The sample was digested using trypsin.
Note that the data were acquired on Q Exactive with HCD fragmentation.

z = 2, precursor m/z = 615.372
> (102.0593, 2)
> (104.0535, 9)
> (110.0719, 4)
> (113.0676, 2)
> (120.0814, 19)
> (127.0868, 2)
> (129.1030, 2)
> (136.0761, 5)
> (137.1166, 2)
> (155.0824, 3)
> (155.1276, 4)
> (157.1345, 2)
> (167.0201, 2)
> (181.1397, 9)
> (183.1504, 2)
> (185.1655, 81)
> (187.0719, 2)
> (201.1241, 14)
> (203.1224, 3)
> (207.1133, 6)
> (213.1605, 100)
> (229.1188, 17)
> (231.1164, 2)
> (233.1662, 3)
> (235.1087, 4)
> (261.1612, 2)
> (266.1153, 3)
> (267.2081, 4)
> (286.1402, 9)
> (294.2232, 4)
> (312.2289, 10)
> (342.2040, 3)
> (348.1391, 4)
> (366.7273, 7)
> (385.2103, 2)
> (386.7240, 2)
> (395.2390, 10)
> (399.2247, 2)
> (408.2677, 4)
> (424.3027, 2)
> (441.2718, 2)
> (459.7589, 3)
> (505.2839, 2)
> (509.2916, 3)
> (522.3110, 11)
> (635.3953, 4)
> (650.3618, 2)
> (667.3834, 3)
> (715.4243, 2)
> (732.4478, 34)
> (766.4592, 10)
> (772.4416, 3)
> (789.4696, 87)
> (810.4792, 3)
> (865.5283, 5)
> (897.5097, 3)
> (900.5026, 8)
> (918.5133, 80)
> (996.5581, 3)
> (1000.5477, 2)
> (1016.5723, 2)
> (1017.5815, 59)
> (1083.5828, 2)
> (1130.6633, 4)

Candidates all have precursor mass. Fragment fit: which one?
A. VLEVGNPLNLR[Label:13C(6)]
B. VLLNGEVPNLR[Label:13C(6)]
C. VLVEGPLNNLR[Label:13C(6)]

C; VLVEGPLNNLR[Label:13C(6)]. How many b and y ions match? 13 for A, 7 for B and 17 for C.

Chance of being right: 99%
Fragment matches:
  181.1397 y1
  294.2232 y2
  408.2677 y3
  522.3110 y4
  635.3953 y5
  732.4478 y6
  366.7273 y6(2+)
  789.4696 y7
  395.2390 y7(2+)
  918.5133 y8
  459.7589 y8(2+)
  1017.5815 y9
  509.2916 y9(2+)
  1130.6633 y10
  213.1605 b2
  312.2289 b3
  441.2718 b4
  505.2839 y4-NH3
  715.4243 y6-NH3
  772.4416 y7-NH3
  386.7240 y7-NH3(2+)
  900.5026 y8-H2O
  1000.5477 y9-NH3
  185.1655 a2
  127.0868 internal GP-CO
  155.0824 internal GP
  187.0719 internal EG
  201.1241 internal VE-CO
  229.1188 internal VE
  286.1402 internal VEG
  342.2040 internal LVE
  399.2247 internal LVEG